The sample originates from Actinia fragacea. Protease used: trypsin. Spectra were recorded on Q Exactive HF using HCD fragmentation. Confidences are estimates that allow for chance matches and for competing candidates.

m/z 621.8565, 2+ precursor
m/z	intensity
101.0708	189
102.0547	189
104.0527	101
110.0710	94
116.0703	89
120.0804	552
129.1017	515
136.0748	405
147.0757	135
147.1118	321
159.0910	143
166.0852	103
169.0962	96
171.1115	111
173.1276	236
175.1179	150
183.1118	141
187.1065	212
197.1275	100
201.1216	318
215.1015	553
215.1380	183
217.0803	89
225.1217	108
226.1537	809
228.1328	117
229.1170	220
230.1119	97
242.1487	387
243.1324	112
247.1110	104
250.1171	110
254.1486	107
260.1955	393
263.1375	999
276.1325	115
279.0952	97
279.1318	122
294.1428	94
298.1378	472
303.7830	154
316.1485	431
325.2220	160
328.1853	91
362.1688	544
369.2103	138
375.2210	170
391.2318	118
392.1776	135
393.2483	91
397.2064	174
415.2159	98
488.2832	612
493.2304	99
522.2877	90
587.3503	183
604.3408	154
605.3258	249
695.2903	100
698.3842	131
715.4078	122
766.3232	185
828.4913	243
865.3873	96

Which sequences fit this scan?
  VDTVIQVPKPF: secure, 99%

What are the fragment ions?
y1: 166.0852
y2: 263.1375
y3: 391.2318
y4: 488.2832
y5: 587.3503
y6: 715.4078
y7: 828.4913
b2: 215.1015
b3: 316.1485
b4: 415.2159
y6-NH3: 698.3842
b3-H2O: 298.1378
b4-H2O: 397.2064
a2: 187.1065
int(VPK): 325.2220
imm(Q): 101.0708
imm(F): 120.0804

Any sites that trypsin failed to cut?
No, none.

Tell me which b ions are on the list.
b2, b3 and b4.